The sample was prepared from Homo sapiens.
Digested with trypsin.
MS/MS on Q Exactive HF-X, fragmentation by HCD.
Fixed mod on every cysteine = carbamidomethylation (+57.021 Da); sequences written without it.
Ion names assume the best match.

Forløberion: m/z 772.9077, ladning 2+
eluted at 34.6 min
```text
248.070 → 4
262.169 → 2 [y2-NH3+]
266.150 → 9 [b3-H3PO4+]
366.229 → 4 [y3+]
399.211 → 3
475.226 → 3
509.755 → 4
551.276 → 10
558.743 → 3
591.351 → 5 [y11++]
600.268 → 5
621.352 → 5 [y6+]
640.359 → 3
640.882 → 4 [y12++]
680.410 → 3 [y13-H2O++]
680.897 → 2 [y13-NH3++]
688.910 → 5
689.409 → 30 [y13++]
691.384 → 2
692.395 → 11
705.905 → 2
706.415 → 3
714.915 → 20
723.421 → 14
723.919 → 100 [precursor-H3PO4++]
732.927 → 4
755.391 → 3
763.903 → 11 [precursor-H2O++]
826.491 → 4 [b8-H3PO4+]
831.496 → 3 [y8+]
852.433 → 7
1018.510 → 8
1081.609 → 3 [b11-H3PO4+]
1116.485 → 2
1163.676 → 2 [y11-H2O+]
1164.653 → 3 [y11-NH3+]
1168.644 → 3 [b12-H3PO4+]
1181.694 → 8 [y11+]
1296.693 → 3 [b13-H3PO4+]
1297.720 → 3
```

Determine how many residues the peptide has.
Number of residues: 14.

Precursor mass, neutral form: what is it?
In daltons, 1543.801, from (m/z − 1.00728) × 2.

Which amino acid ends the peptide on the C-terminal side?
K, that is, lysine.

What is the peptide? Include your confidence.
* S[+79.9663]PVSTR[+6.0201]PLPSASQK[+4.0251], 99%

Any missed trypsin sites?
None present.

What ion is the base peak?
The peak at m/z 723.919 comes from precursor-H3PO4++, that is, the whole peptide after loss of phosphoric acid.